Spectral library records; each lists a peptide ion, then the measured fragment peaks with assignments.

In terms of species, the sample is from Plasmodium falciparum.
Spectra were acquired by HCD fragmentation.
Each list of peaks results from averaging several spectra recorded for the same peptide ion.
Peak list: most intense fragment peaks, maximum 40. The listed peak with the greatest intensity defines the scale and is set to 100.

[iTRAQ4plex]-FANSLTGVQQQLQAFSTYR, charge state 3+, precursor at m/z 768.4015
110.0714	17	?
129.0661	25	?
129.1024	18	?
136.0759	27	imm Y
145.1084	19	tag ion
175.1191	33	y(1)
239.1143	34	?
240.0982	47	?
242.1502	13	internal QL
257.1247	24	internal QQ
291.2154	37	?
292.1782	14	b(1)
338.1830	20	y(2)
367.1729	13	?
368.1562	17	?
380.7097	20	?
409.2204	19	?
439.2306	21	y(3)
477.2584	50	b(3)
526.2629	78	y(4)
536.2957	15	a(4)
546.2804	67	b(4)-H2O
564.2908	96	b(4)
649.3804	19	a(5)
659.3651	59	b(5)-H2O
673.3313	76	y(5)
677.3762	38	b(5)
744.3689	91	y(6)
760.4121	32	b(6)-H2O
778.4230	32	b(6)
817.4342	52	b(7)-H2O
835.4450	91	b(7)
855.4034	18	y(7)-NH3
872.4272	100	y(7)
906.5178	16	a(8)
934.5135	48	b(8)
985.5117	62	y(8)
1062.5698	14	b(9)
1113.5709	22	y(9)
1241.6316	15	y(10)
Conf.: near certain

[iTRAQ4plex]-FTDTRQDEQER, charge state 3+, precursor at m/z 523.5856
110.0715	6	?
136.0759	3	?
145.1087	9	tag ion
158.0927	6	y(1)-NH3
173.5167	5	?
175.1193	27	y(1)
241.1301	6	?
258.1569	3	internal TR
269.1250	3	?
291.2157	4	?
292.1785	6	b(1)
301.0600	3	?
304.1623	3	y(2)
383.2048	3	b(5)²⁺
393.2270	4	b(2)
432.2212	7	y(3)
472.2159	3	y(7)-NH3²⁺
490.2434	4	b(3)-H2O
501.2429	10	internal DTRQ
504.7482	8	b(7)²⁺
508.2535	42	b(3)
509.7408	4	?
517.9153	4	parent-NH3³⁺
531.2530	100	y(8)²⁺
543.2531	3	y(4)-H2O
561.2642	17	y(4)
569.2702	3	b(8)²⁺
630.2852	6	y(10)-H2O²⁺
633.2997	3	b(9)²⁺
639.2910	6	y(10)²⁺
676.2910	7	y(5)
704.3163	3	?
712.8248	22	?
713.3260	24	?
758.3452	3	?
787.3251	5	y(6)-NH3
804.3501	9	y(6)
859.3928	3	?
864.3873	4	?
887.3879	3	?
Conf.: near certain

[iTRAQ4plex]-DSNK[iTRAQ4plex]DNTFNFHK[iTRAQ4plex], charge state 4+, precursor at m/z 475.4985
145.1088	17	tag ion
214.6408	6	y(2)²⁺
246.1933	9	?
260.1362	12	b(1)
291.2150	100	y(1)
301.1993	7	?
353.2108	7	?
359.2061	9	?
360.1989	8	?
367.2079	7	b(4)²⁺
404.2996	9	?
410.2638	16	y(2)-H2O
413.5716	8	?
424.7215	64	b(5)²⁺
428.2740	65	y(2)
456.2697	10	?
462.2732	41	?
470.9333	23	?
471.2414	22	parent-NH3⁴⁺
471.4933	20	parent-NH3⁴⁺ M+1
472.2894	11	?
481.7430	58	b(6)²⁺
505.7974	12	?
509.2641	9	?
510.2527	17	?
518.2695	27	?
521.9196	9	?
523.2620	73	b(7)-H2O²⁺
532.2663	38	b(7)²⁺
575.3430	20	y(3)
583.7893	7	y(8)²⁺
585.6290	10	?
589.3076	7	internal SNK[iTRAQ4plex]D
591.8041	22	?
605.8021	15	b(8)²⁺
608.7991	15	?
619.8536	9	?
654.3090	9	b(9)-NH3²⁺
662.8231	48	b(9)²⁺
689.3860	14	y(4)
Conf.: near certain

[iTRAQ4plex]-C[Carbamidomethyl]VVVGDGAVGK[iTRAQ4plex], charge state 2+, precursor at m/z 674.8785
110.0714	20	?
145.1085	45	tag ion
228.1348	4	internal GAV
228.1830	10	?
277.1460	28	a(1)
291.2161	71	y(1)
301.1150	4	internal GDGA
305.1412	77	b(1)
313.2010	8	?
348.2376	82	y(2)
359.1757	5	?
376.2152	17	a(2)
400.1832	5	?
404.2101	78	b(2)
404.3013	6	?
420.2593	7	?
447.3064	34	y(3)
475.2841	16	a(3)
502.2775	4	?
503.2787	100	b(3)
518.3445	9	y(4)
573.3614	4	?
574.3562	6	a(4)
575.3659	77	y(5)
602.3484	32	b(4)
632.4136	17	?
659.3697	4	b(5)
665.8794	8	parent-H2O²⁺
666.3715	4	parent-NH3²⁺
690.3931	15	y(6)
745.4095	4	?
747.4152	81	y(7)
774.3940	16	b(6)
831.4167	7	b(7)
846.4838	56	y(8)
902.4565	9	b(8)
945.5524	29	y(9)
1044.6201	17	y(10)
1204.6522	32	?
1206.6417	16	?
Conf.: near certain

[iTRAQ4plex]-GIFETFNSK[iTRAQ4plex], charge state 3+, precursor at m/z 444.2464
136.0762	13	?
145.1084	25	tag ion
149.0454	6	?
167.0561	10	?
167.0822	8	?
174.1350	7	a(1)
175.1194	6	?
195.0774	4	?
202.1315	47	b(1)
213.0880	5	?
217.0981	5	?
221.1295	16	?
228.1839	9	?
229.6230	6	?
246.1942	5	?
262.1198	5	internal FN
287.2215	52	a(2)
291.2163	88	y(1)
301.2007	6	?
315.2166	100	b(2)
341.0193	10	?
359.0302	52	?
360.2384	12	y(2)-H2O
376.2450	5	?
378.2490	89	y(2)
388.2348	11	?
397.2249	5	?
434.2910	37	a(3)
457.2552	5	?
462.2858	77	b(3)
474.2831	11	y(3)-H2O
475.2655	54	y(3)-NH3
492.2926	77	y(3)
563.3335	12	a(4)
591.3291	65	b(4)
622.3351	13	y(4)-NH3
639.3615	12	y(4)
648.3472	9	?
674.3666	51	b(5)-H2O
692.3777	16	b(5)
Conf.: near certain

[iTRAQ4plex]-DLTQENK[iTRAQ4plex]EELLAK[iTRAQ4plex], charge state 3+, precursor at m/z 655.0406
136.0392	15	?
136.0757	21	?
145.1084	24	tag ion
188.1512	15	?
260.1363	14	b(1)
291.2149	100	y(1)
362.2525	57	y(2)
402.2480	21	internal K[iTRAQ4plex]E
404.3005	13	?
420.2601	14	?
446.2845	24	?
446.7859	28	?
456.2591	16	b(3)-H2O
472.2901	41	?
475.3358	36	y(3)
559.3079	19	b(7)²⁺
571.3589	28	?
582.9836	14	?
588.4218	24	y(4)
588.9891	12	?
616.8759	31	y(8)²⁺
623.8293	33	b(8)²⁺
634.3132	16	?
648.0494	19	?
648.7065	17	?
649.0396	37	parent-H2O³⁺
649.3687	51	parent-NH3³⁺
657.3613	13	?
657.8615	18	?
681.4026	16	y(9)²⁺
685.4012	21	?
688.3499	51	b(9)²⁺
717.4601	21	y(5)
744.8942	18	b(10)²⁺
795.9505	23	y(11)²⁺
801.4341	15	b(11)²⁺
813.4593	37	?
846.5071	13	y(6)
852.4892	18	y(12)²⁺
910.0062	45	?
Conf.: near certain